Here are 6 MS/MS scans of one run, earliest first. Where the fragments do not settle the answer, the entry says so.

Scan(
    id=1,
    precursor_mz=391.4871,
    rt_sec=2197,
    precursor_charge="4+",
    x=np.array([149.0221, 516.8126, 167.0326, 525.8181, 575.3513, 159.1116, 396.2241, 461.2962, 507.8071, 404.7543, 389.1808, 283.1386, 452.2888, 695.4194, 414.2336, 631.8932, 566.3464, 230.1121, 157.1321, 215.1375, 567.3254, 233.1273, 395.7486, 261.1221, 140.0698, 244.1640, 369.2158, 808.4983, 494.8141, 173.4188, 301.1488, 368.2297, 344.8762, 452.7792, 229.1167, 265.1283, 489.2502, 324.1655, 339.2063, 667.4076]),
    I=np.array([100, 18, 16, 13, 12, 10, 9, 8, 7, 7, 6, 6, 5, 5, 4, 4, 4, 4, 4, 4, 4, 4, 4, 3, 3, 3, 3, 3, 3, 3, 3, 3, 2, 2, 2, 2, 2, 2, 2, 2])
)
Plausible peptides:
- QTALVELLKHK[Carboxymethyl]PK (65%)
- QTALVELLK[Carboxymethyl]HKPK (5%)
The doubt is over which residue is modified.
Ions assigned, taking the likeliest candidate:
y2 +PK: 244.1640
y4 +HK[Carboxymethyl]: 567.3254
y5 +K: 695.4194
y6 +L: 808.4983
y6²⁺: 404.7543
y7²⁺ +L: 461.2962
y8²⁺ +E: 525.8181
y9²⁺ +V: 575.3513
y10²⁺ +L: 631.8932
y11²⁺ +A: 667.4076
b2 +QT: 230.1121
b3 +A: 301.1488
b4 +L: 414.2336
y7-NH3²⁺: 452.7792
y8-H2O²⁺: 516.8126
y9-H2O²⁺: 566.3464
b3-H2O: 283.1386
b4-H2O: 396.2241

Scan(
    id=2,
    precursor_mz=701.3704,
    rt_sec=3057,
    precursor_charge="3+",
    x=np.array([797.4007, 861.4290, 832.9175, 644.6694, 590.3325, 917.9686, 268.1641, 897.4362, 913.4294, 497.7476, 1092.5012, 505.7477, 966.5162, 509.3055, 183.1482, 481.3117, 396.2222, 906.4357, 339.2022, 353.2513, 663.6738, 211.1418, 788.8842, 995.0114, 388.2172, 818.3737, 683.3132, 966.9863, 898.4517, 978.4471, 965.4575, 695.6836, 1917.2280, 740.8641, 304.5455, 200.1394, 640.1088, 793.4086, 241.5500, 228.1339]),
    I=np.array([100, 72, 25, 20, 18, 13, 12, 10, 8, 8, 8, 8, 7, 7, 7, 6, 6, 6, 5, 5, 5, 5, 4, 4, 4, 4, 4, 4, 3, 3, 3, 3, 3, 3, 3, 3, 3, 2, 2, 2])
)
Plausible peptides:
- LGPLGAP[Oxidation]GEDGRP[Oxidation]GPPGSIGIR (20%)
- LGPLGAP[Oxidation]GEDGRPGPP[Oxidation]GSIGIR (20%)
The doubt is over which residue is modified.
Ions assigned, taking the likeliest candidate:
y12²⁺: 590.3325
y16²⁺: 797.4007
y17²⁺ +A: 832.9175
y18²⁺ +G: 861.4290
y19²⁺ +L: 917.9686
y20³⁺ +P: 644.6694
y21²⁺ +G: 995.0114
y21³⁺: 663.6738
b3 +LGP: 268.1641
b6 +LGA: 509.3055
y16-NH3²⁺: 788.8842
a6: 481.3117
internal-PL-CO: 183.1482
internal-PL: 211.1418
internal-PLGA: 339.2022

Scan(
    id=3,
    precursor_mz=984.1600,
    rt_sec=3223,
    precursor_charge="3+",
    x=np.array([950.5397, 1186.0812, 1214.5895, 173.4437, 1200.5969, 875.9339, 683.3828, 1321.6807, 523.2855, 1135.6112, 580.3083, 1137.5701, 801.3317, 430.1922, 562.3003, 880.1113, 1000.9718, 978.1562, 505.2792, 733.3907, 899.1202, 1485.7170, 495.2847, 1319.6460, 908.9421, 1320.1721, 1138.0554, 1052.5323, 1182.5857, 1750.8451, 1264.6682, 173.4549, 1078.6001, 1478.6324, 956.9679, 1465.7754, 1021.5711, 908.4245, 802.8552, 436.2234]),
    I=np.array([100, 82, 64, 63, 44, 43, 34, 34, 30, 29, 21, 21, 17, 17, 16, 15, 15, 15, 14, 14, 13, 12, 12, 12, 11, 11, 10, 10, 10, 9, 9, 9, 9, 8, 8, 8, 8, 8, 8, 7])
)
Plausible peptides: unassigned

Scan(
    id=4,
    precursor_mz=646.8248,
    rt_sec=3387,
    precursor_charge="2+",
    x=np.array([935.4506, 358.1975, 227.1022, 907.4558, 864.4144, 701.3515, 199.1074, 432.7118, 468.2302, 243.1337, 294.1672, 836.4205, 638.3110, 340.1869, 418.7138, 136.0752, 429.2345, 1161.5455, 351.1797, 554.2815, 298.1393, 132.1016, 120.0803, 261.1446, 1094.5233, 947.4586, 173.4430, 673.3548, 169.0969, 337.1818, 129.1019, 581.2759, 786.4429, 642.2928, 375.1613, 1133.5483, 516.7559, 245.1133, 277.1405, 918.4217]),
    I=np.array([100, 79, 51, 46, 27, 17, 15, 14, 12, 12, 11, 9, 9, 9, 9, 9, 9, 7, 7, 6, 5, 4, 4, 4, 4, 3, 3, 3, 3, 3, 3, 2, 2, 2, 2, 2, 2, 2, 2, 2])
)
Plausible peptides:
- RHPYFYAPEL (99%)
Ions assigned:
y1 +L: 132.1016
y2 +E: 261.1446
y3 +P: 358.1975
y4 +A: 429.2345
b2 +RH: 294.1672
b4 +PY: 554.2815
b5 +F: 701.3515
b5²⁺: 351.1797
b6 +Y: 864.4144
b6²⁺: 432.7118
b7 +A: 935.4506
b7²⁺: 468.2302
b8²⁺ +P: 516.7559
b9 +E: 1161.5455
b9²⁺: 581.2759
y2-H2O: 243.1337
y3-H2O: 340.1869
b2-NH3: 277.1405
b7-NH3: 918.4217
a5: 673.3548
a6: 836.4205
a7: 907.4558
a9: 1133.5483
precursor-NH3²⁺: 638.3110
internal-AP: 169.0969
internal-PE-CO: 199.1074
internal-PE: 227.1022
internal-APE: 298.1393
internal-PYFYA: 642.2928
immonium F: 120.0803
immonium Y: 136.0752

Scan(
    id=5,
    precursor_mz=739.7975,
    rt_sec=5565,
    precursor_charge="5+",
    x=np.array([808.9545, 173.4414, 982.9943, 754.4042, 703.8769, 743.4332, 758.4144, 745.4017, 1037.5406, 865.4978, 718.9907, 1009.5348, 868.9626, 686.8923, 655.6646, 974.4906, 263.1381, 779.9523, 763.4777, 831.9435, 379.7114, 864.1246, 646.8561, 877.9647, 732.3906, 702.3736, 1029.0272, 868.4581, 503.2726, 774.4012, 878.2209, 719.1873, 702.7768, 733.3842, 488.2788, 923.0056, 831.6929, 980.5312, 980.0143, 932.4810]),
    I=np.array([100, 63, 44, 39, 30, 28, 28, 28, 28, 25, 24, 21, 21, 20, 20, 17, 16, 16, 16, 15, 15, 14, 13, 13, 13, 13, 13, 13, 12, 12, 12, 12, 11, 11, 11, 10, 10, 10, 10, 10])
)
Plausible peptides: no reliable match

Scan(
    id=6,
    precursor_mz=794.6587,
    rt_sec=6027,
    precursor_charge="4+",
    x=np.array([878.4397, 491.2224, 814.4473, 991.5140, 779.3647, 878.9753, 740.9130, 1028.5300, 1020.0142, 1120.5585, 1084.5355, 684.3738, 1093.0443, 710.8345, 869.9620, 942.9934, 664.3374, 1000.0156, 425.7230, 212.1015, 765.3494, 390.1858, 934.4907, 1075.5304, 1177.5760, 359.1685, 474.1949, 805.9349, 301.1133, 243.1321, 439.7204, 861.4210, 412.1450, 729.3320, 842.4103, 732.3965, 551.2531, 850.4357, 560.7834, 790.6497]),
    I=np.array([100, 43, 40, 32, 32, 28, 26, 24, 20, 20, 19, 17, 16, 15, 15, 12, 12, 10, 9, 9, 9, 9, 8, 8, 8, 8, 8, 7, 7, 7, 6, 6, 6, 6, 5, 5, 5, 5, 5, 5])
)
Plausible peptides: no reliable match

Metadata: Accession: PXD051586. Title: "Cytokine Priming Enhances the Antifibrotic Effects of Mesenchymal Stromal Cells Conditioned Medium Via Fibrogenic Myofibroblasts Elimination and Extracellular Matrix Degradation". Sample origin: Homo sapiens. The study tests whether conditioned medium from human adipose-derived mesenchymal stromal cells promotes fibrosis resolution in vitro, and whether cytokine priming of the cells enhances this effect. The secreted proteome of resting and cytokine-primed stromal cell conditioned medium from four donors was profiled by label-free LC-MS/MS. The sample: strain: adipose-derived mesenchymal stromal cells; material: conditioned medium; treatment: none (resting); extract: proteins retained on 3 kDa filter. Proteolysis: trypsin. The spectra were recorded on Orbitrap Fusion.